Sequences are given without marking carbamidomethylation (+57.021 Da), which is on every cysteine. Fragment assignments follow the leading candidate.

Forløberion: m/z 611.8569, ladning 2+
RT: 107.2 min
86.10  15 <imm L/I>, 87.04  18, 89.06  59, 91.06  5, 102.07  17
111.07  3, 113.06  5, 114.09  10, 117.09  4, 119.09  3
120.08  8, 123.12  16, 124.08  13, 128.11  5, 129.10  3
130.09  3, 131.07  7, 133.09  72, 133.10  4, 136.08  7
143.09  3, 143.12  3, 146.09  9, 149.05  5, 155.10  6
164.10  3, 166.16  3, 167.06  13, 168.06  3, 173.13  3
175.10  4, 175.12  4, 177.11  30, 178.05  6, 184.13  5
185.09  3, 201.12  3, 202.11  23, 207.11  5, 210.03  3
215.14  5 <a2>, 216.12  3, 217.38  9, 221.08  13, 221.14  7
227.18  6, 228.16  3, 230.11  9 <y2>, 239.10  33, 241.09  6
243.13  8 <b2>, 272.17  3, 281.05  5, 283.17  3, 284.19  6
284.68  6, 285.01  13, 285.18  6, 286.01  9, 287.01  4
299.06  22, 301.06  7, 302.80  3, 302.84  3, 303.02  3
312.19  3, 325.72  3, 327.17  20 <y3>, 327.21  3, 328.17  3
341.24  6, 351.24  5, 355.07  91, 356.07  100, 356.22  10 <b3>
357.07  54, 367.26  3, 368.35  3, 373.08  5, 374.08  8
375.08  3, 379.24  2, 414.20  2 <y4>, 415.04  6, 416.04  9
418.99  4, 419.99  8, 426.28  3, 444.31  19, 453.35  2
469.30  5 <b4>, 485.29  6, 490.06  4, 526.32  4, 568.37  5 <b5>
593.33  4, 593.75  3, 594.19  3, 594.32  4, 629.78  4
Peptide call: [Acetyl]-SLLLVLQSPPN
Posterior probability: 0.40
Other candidates: n/a
Measured neutral mass: 1221.699 Da

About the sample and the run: The analysed material came from Mus musculus. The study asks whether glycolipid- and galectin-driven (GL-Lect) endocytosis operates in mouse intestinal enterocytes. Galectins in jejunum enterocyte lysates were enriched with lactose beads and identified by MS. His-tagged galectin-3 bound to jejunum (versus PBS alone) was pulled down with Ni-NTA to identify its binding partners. Cleaved with trypsin. Fragment ions were generated by HCD.